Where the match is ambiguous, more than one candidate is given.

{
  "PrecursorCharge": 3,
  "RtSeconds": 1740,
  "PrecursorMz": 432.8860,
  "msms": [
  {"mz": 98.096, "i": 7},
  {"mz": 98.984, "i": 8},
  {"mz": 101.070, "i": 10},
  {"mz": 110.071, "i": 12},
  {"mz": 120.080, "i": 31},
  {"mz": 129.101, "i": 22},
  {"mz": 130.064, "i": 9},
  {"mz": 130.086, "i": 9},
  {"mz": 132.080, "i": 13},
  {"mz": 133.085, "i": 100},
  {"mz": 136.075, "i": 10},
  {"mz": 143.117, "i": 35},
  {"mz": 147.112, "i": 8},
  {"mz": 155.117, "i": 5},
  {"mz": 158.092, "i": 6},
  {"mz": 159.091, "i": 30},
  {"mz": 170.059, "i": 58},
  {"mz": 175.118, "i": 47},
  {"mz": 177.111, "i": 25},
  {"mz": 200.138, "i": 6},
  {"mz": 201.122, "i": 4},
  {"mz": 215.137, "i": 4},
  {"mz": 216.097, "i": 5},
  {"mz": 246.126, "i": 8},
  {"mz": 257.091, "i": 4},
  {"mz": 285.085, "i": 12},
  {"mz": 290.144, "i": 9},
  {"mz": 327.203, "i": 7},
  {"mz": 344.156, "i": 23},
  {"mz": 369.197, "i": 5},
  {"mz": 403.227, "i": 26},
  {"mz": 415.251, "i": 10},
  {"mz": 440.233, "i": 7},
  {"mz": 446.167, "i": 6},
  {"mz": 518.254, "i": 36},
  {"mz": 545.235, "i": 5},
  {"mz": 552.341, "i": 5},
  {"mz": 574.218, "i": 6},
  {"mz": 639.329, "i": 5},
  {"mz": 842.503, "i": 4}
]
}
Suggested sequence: [Carbamidomethyl]-LC[Carbamidomethyl]DVLAQAGHR - 0.70
Assignments:
  101.070 Q immonium
  110.071 H immonium
  143.117 a_1
  158.092 y_1-NH3
  175.118 y_1
  369.197 y_3
  440.233 y_4
  446.167 b_3
  545.235 b_4
  639.329 y_6

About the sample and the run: Runs compare knockout and wild-type samples across two acquisition batches. The later batch pairs liver and lung samples from individual knockout and wild-type animals; the earlier batch splits samples into H and L groups. Recorded for this sample: genotype: wild type. Proteins were cut into peptides with trypsin. Frag. method: HCD.